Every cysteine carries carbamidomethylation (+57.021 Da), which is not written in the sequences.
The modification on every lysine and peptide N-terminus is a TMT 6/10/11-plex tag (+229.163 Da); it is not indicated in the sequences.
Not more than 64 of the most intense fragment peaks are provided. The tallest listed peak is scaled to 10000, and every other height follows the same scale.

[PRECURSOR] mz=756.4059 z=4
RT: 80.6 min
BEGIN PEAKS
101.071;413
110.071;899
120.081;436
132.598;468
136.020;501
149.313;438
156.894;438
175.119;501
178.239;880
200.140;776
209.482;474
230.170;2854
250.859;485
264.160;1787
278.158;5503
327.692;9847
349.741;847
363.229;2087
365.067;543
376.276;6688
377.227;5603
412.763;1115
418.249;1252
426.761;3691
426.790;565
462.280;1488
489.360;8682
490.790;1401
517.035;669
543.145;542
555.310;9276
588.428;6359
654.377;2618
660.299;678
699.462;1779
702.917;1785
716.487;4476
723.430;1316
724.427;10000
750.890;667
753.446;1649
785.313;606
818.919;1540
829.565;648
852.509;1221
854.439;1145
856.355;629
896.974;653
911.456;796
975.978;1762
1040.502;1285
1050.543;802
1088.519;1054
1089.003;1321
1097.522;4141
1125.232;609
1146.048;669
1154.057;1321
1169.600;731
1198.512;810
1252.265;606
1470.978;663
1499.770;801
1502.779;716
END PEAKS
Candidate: TSHVVVAGEFDQHANEENIQVLK (prob. 99%)
Chemical formula: C127[13C]8H214N34[15N]2O42; Explained intensity: 72%; Cleavages seen: 18 of 22; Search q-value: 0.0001; Order not fixed by the main ion series: T1-S2, E9-Q12
What each peak is:
  101.07 imm(Q)
  110.07 imm(H)
  120.08 imm(F)
  230.17 cleaved tag
  278.16 b3++
  327.69 b4++
  376.28 y1+
  377.23 b5++
  418.25 b2+
  426.76 b6++
  462.28 b7++
  489.36 y2+
  490.79 b8++
  555.31 b3+
  588.43 y3+
  654.38 b4+
  699.46 y4-NH3+
  716.49 y4+
  753.45 b5+
  818.92 b13++
  829.57 y5+
  852.51 b6+
  854.44 b14++
  911.46 b15++
  975.98 b16++
  1040.50 b17++
  1088.52 b18-H2O++
  1089.00 b18-NH3++
  1097.52 b18++
  1154.06 b19++
  1499.77 b12+

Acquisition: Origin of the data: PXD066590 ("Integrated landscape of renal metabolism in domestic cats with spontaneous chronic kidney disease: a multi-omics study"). Species: Felis catus. Experimental condition: material: kidney medulla. The protein sample was treated with trypsin for digestion. The instrument was Orbitrap Fusion Lumos.